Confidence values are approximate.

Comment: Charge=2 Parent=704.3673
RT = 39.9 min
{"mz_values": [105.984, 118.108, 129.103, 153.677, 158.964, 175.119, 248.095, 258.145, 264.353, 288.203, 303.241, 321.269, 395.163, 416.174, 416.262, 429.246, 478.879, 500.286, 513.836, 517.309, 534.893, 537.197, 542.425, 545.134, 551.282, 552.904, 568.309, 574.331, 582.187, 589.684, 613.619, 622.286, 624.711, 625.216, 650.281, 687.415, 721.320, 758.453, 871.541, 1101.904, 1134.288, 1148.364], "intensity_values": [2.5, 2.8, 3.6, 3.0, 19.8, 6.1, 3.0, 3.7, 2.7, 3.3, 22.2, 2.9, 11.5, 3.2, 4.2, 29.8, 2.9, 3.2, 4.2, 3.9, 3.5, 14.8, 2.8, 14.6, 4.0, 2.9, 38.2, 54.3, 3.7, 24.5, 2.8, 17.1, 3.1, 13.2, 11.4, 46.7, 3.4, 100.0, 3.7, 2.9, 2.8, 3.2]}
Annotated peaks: 175.119 y1 +R, 288.203 y2 +L, 416.262 y3 +Q, 517.309 y4 +T, 574.331 y5 +G, 687.415 y6 +L, 758.453 y7 +A, 871.541 y8 +L, 258.145 b2 +KE, 537.197 b4 +QC[Trioxidation], 650.281 b5 +L, 721.320 b6 +A, 500.286 y4-NH3, 622.286 a5
ID: KEQC[Trioxidation]LALGTQLR (80%) / something else (20%)

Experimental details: Sample from Synechocystis sp. PCC 6803. Recorded for this sample: strain: FLAG-ChlG/ΔchlG/ΔhliC; genotype: FLAG-tagged ChlG, chlG deletion, hliC knockout; material: thylakoid membranes; treatment: high light (300 µmol photons m-2 s-1); time: 2 h high light; medium: BG11; extract: anti-FLAG pulldown of FLAG-ChlG complexes. Digestion protease: trypsin. MS/MS acquired on Q Exactive HF.